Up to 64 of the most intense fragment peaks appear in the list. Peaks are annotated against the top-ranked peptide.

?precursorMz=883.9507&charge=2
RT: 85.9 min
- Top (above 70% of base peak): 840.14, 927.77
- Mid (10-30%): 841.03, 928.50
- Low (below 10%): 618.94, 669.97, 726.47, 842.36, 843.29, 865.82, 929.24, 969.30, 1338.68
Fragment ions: none
Peptide: VSELPIMHQDWLNGK [about even, 60%]
Observed mass: 1765.887 Da

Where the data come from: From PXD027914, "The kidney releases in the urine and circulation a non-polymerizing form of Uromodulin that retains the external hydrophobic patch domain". Taxon: Homo sapiens. Sample details: method: Orbitrap Fusion Lumos, trypsin digest, CID. The peptides result from digestion with trypsin. The experiment used CID for fragmentation. MS2 resolution: low (0.5 m/z tolerance).